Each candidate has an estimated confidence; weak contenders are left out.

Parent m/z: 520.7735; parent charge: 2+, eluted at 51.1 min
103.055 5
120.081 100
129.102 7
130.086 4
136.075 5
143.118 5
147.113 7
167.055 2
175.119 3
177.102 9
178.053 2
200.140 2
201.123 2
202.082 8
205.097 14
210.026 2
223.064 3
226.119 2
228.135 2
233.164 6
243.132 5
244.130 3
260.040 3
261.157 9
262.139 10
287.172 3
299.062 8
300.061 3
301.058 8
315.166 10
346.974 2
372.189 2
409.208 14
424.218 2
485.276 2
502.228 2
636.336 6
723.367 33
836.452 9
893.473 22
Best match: FGISNLFDK (0.99)
PTMs: none
Elemental formula: C49H73N11O14
Monoisotopic mass: 1039.5338 Da
Intensity explained: 81%
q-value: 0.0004
Precursor neutral mass: 1039.532 Da
Order not fixed by the main ion series: N5-L6
Annotated peaks:
103.055 5 unassigned
120.081 100 Imm-F
129.102 7 y(1)-18
130.086 4 y(1)-17
136.075 5 unassigned
143.118 5 unassigned
147.113 7 y(1)
167.055 2 unassigned
175.119 3 unassigned
177.102 9 a(2)
178.053 2 unassigned
200.140 2 int(NL-28)
201.123 2 int(IS)
202.082 8 int(SN)
205.097 14 b(2)
210.026 2 unassigned
223.064 3 unassigned
226.119 2 unassigned
228.135 2 int(NL)
233.164 6 int(LF-28)
243.132 5 unassigned
244.130 3 y(2)-18
260.040 3 unassigned
261.157 9 int(LF)
262.139 10 y(2)
287.172 3 unassigned
299.062 8 unassigned
300.061 3 unassigned
301.058 8 unassigned
315.166 10 int(ISN)
346.974 2 unassigned
372.189 2 int(GISN)
409.208 14 y(3)
424.218 2 unassigned
485.276 2 unassigned
502.228 2 b(5)-17
636.336 6 y(5)
723.367 33 y(6)
836.452 9 y(7)
893.473 22 y(8)

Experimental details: Digest: trypsin. The instrument was Q Exactive.